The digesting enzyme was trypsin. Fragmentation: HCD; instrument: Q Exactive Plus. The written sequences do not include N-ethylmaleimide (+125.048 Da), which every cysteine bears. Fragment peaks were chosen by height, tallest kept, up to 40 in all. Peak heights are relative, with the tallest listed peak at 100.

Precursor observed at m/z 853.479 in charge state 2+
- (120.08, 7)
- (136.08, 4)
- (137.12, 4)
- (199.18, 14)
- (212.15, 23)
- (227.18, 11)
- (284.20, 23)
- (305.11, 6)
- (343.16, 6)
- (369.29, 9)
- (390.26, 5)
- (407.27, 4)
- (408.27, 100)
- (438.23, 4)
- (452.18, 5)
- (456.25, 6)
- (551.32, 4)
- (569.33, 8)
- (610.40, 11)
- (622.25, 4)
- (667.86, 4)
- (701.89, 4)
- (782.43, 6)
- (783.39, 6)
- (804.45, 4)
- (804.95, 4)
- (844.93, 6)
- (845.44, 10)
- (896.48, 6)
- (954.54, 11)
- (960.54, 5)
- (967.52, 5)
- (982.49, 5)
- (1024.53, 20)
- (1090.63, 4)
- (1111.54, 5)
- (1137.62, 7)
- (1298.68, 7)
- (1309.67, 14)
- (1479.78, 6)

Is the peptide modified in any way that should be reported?
Modified: yes (oxidation on M12 and a heavy SILAC label on K18).

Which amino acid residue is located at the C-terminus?
Lysine, symbol K.

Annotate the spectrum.
212.15  y2 +GK[+8.0142]
408.27  y4 +PV
782.43  y8
896.48  y9 +N
967.52  y10 +A
1024.53  y11 +G
1137.62  y12 +L
1309.67  y14 +GD
1479.78  y16 +GL
227.18  b2 +IL
284.20  b3 +G
569.33  b6 +LGD
1298.68  b14
137.12  y1-18
390.26  y4-18
960.54  y11-64
551.32  b6-18
1111.54  b12-17
199.18  a2
343.16  internal GLGD

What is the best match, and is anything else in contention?
ILGLGDLGANGM[+15.9949]GIPVGK[+8.0142] [confident]

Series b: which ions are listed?
b2, b3, b6 and b14.

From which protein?
Malic enzyme (Men, Q9NIW2), residues 359 to 376 (other genes whose proteins hold it: 8).

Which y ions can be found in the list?
y2, y4, y8, y9, y10, y11, y12, y14 and y16.

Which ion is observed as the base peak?
It is y4 at m/z 408.27: the last 4 residues (PVGK), charge 1+.